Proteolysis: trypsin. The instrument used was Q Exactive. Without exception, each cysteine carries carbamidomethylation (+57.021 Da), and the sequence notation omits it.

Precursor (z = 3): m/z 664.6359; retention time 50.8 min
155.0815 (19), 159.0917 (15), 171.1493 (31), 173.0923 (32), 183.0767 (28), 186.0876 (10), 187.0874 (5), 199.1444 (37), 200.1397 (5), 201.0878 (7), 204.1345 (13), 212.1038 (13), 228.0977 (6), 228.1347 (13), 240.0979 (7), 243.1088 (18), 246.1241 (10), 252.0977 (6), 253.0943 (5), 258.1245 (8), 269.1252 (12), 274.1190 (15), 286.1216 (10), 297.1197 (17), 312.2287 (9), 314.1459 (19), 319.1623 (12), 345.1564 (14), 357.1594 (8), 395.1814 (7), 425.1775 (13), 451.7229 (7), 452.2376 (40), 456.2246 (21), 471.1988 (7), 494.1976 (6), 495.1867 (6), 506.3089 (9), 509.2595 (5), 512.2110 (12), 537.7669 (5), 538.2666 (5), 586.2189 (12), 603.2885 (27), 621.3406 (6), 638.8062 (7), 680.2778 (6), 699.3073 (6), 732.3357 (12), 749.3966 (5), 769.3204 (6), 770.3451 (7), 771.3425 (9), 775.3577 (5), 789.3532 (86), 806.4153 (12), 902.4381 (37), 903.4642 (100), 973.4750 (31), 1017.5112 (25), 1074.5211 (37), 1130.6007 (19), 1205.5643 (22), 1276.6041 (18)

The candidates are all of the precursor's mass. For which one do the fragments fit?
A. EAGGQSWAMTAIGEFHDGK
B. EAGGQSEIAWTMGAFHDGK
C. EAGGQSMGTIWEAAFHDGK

Choose A, EAGGQSWAMTAIGEFHDGK. Matching the b and y ions to the spectrum gives 17 for A, 6 for B and 6 for C.

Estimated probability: 99%
Annotation: immonium W = 159.09, a2 = 173.09, b2-H2O = 183.08, GQ internal = 186.09, b2 = 201.09, y2 = 204.13, b3-H2O = 240.10, GGQ internal = 243.11, SW-CO internal = 246.12, HD internal = 253.09, WA internal = 258.12, SW internal = 274.12, b4-H2O = 297.12, AGGQ internal = 314.15, y3 = 319.16, SWA internal = 345.16, y7^2 = 395.18, b5-H2O = 425.18, y8^2 = 451.72, y4 = 456.22, GEFH internal = 471.20, b6-H2O = 512.21, y10^2 = 537.77, y10^2+i = 538.27, y5 = 603.29, y12^2 = 638.81, y6 = 732.34, b8-H2O = 769.32, y7-H2O = 771.34, y14^2 = 775.36, y7 = 789.35, y8 = 902.44, y9 = 973.48, y10 = 1074.52, y11 = 1205.56, y12 = 1276.60